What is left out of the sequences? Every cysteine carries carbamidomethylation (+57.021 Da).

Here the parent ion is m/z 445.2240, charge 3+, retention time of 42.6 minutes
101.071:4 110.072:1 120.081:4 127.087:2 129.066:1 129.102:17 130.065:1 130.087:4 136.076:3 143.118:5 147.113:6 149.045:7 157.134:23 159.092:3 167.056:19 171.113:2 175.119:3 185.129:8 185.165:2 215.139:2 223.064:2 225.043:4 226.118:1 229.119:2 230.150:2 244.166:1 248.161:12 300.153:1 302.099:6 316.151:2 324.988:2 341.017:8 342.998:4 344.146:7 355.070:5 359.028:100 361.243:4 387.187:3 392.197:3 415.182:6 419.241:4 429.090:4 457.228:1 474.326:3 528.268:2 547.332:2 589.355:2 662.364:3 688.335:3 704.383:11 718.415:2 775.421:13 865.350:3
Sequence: GAVLKDDGWGGMK (probable, 90%)
Elemental formula: C58H92N16O18S
Precursor mass error: +0.4 ppm
Explained intensity: 12%
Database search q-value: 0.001
From protein: Ubiquitin carboxyl-terminal hydrolase 14 (DPMN_040249, A0A9D4CWC0)
Organism: Dreissena polymorpha
Observed mass: 1332.650 Da
Order taken from the database: G1-A2, V3-K5, D6-W9, G10-M12
Annotated peaks:
y1	147.113
y4	392.197
y8	865.350
b2	129.066
y1-18	129.102
y1-17	130.087
a2	101.071
Imm-W	159.092

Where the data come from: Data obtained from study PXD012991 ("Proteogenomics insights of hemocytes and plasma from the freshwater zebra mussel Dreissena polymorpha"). This one is from Dreissena polymorpha. Proteolytic enzyme: trypsin. Analysis was carried out on Q Exactive.